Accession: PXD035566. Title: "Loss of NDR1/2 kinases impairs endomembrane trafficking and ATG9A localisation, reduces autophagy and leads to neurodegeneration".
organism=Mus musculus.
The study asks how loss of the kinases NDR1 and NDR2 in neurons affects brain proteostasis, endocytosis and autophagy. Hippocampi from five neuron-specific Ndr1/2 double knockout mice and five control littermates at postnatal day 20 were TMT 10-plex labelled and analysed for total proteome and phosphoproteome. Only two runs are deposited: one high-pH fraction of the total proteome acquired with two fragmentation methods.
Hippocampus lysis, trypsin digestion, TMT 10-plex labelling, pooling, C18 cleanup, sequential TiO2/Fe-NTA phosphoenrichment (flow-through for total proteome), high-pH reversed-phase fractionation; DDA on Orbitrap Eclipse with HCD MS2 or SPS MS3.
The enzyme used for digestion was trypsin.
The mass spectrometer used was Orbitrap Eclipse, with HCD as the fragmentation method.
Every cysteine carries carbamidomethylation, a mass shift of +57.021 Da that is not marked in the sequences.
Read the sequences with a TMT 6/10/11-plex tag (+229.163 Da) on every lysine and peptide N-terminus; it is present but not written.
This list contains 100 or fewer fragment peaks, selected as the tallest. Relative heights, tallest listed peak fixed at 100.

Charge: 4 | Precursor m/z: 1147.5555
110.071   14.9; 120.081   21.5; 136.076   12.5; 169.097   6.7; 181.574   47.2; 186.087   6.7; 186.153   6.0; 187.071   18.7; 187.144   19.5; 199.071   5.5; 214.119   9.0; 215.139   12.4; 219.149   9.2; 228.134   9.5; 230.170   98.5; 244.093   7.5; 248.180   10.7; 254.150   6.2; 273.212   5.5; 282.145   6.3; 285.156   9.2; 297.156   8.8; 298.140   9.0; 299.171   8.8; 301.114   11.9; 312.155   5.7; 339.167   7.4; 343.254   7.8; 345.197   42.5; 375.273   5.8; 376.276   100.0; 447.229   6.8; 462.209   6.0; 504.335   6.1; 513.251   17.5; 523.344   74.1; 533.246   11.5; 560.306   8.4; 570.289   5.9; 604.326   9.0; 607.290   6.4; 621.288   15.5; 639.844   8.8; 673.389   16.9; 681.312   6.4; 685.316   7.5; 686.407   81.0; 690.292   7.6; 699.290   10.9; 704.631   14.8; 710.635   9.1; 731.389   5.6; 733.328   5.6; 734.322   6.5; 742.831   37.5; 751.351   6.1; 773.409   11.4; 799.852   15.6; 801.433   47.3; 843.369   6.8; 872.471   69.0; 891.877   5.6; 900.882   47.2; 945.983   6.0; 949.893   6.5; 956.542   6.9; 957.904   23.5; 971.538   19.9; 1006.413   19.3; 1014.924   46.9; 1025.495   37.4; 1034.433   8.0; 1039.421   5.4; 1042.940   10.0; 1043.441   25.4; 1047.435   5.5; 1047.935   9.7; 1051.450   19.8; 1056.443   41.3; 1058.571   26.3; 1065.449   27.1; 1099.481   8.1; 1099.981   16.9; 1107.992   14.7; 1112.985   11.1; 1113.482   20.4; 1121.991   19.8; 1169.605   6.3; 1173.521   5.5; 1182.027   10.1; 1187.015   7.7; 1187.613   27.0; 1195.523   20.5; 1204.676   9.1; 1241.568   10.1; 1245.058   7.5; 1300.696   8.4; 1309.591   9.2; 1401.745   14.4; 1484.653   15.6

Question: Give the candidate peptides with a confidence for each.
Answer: DQGSRHDSEQDNSDNNTIFVQGLGENVTIESVADYFK (confidence 99%)

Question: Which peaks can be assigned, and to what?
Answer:
376.276	y1
523.344	y2
686.407	y3
801.433	y4
872.471	y5
971.538	y6
1058.571	y7
1187.613	y8
1300.696	y9
1401.745	y10
345.197	b1
773.409	b5
1025.495	b7
513.251	b7²⁺
1241.568	b9
621.288	b9²⁺
685.316	b10²⁺
1484.653	b11
742.831	b11²⁺
799.852	b12²⁺
843.369	b13²⁺
900.882	b14²⁺
957.904	b15²⁺
1014.924	b16²⁺
1065.449	b17²⁺
710.635	b17³⁺
1121.991	b18²⁺
1195.523	b19²⁺
1245.058	b20²⁺
1169.605	y8-H2O
447.229	b6-NH3²⁺
734.322	b11-NH3²⁺
891.877	b14-H2O²⁺
1006.413	b16-NH3²⁺
1056.443	b17-H2O²⁺
1112.985	b18-H2O²⁺
1113.482	b18-NH3²⁺
1187.015	b19-NH3²⁺
186.087	int QG
187.071	int GE
187.144	int TI-CO
214.119	int NV
215.139	int TI
228.134	int VQ
244.093	int QD
285.156	int VQG
299.171	int QGL
301.114	int GEN
110.071	immonium H
120.081	immonium F
136.076	immonium Y
230.170	cleaved tag

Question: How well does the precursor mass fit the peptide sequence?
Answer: Error +2.0 ppm vs. calculated m/z 1147.5533.

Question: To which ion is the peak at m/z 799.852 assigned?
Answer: What appears at m/z 799.852 is b12²⁺, namely the first 12 residues (DQGSRHDSEQDN), charge 2+.

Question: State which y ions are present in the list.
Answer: y1, y2, y3, y4, y5, y6, y7, y8, y9 and y10.

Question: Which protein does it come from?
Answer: RNA-binding protein FUS (Fus, P56959), residues 263 to 299 (shared; other genes: 1).